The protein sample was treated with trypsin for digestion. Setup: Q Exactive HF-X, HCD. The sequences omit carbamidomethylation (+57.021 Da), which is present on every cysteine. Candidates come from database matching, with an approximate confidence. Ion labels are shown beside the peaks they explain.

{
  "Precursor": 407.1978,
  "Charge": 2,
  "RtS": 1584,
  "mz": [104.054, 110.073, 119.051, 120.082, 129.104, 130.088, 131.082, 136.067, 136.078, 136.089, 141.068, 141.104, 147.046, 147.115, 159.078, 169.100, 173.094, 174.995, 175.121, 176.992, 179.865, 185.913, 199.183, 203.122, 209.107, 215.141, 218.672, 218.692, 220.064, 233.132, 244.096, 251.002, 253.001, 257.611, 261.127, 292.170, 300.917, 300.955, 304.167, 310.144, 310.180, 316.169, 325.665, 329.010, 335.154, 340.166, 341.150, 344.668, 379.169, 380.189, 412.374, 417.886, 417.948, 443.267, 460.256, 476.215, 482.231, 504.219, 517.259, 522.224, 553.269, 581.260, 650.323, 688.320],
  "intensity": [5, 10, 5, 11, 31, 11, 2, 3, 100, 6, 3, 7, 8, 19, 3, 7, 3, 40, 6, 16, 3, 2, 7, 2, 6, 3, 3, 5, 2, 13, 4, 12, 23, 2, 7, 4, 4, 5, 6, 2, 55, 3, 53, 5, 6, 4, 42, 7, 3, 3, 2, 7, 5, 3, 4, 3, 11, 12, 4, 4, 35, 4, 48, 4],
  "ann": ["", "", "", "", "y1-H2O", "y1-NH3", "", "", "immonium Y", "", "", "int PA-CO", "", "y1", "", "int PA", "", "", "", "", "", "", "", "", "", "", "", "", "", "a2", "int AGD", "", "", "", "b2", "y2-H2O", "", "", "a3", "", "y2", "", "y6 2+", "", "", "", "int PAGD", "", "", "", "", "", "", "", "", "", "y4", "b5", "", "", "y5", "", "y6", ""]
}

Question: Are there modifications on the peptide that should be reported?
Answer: No, none.

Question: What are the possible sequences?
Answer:
1) YPAGDYK, 95%